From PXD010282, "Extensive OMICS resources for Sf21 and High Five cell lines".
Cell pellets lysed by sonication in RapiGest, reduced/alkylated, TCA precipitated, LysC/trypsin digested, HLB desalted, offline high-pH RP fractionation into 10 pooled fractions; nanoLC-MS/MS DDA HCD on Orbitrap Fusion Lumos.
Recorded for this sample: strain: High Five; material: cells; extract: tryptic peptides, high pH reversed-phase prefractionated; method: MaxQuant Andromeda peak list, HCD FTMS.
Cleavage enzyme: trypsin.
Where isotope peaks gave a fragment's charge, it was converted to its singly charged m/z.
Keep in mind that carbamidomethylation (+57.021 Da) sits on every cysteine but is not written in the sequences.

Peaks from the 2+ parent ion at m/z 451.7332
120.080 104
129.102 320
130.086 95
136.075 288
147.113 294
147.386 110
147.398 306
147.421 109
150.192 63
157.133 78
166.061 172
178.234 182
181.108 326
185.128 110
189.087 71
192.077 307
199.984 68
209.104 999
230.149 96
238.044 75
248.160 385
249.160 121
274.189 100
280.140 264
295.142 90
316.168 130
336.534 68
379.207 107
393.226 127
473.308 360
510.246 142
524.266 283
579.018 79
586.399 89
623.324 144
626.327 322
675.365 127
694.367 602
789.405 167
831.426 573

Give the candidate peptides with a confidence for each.
AHAIMMTK (99%)

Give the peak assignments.
147.11 y1; 248.16 y2; 379.21 y3; 510.25 y4; 623.32 y5; 694.37 y6; 831.43 y7; 209.10 b2; 280.14 b3; 393.23 b4; 524.27 b5; 129.10 y1-H2O; 130.09 y1-NH3; 230.15 y2-H2O; 181.11 a2; 157.13 int. AI-CO; 185.13 int. AI; 316.17 int. AIM

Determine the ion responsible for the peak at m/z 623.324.
It is y5 at m/z 623.324: the last 5 residues (IMMTK), charge 1+.